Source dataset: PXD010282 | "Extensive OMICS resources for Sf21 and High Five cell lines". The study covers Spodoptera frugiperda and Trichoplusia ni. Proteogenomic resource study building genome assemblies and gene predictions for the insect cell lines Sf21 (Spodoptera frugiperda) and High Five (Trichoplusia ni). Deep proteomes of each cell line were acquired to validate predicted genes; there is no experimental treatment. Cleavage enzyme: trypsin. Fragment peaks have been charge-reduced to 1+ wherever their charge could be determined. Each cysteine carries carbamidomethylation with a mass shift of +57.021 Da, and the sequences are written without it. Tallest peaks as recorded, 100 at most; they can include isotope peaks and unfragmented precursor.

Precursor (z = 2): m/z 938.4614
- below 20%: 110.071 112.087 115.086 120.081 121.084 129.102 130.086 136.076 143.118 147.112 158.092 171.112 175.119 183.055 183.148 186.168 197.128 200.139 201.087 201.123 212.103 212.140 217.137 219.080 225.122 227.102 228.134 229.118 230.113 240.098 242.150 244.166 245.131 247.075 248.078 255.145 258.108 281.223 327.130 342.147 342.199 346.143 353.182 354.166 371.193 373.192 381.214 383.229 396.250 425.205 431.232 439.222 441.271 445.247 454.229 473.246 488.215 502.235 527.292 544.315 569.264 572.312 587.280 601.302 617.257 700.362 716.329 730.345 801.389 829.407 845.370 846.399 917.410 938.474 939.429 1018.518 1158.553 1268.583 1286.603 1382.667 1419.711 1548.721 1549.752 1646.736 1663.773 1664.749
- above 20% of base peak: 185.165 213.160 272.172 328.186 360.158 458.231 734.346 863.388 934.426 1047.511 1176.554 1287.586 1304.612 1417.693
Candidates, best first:
  VLDMIQELAEFEGEPR (99%)
Mods: none | Chemical formula: C82H130N20O28S | Mass error: -0.1 ppm | Source protein: Thialysine N-epsilon-acetyltransferase (LOC118262628, A0A9R0CUT4) | Taxon: Spodoptera frugiperda | Precursor neutral mass: 1874.908 Da
Assigned peaks: 112.087 [imm. R-17] | 120.081 [imm. F] | 121.084 [imm. F isotope] | 158.092 [y1-17] | 175.119 [y1] | 185.165 [a2] | 186.168 [a2 isotope] | 201.087 [internal AE] | 201.123 [internal LD-28] | 213.160 [b2] | 217.137 [internal MI-28] | 219.080 [internal DM-28] | 227.102 [internal EP] | 229.118 [internal LD] | 230.113 [internal QE-28] | 240.098 [internal QE-18] | 242.150 [internal IQ] | 245.131 [internal MI] | 247.075 [internal DM] | 248.078 [internal DM isotope] | 255.145 [y2-17] | 258.108 [internal QE] | 272.172 [y2] | 328.186 [b3] | 353.182 [internal IQE-18] | 360.158 [internal LDM] | 371.193 [internal IQE] | 373.192 [internal MIQ] | 458.231 [y4] | 473.246 [internal LDMI] | 488.215 [internal DMIQ] | 502.235 [internal MIQE] | 544.315 [a5] | 569.264 [y5-18] | 572.312 [b5] | 587.280 [y5] | 716.329 [y6-18] | 734.346 [y6] | 829.407 [b7] | 863.388 [y7] | 934.426 [y8] | 1047.511 [y9] | 1176.554 [y10] | 1286.603 [y11-18] | 1287.586 [y11-17] | 1304.612 [y11] | 1417.693 [y12] | 1646.736 [y14-17] | 1663.773 [y14]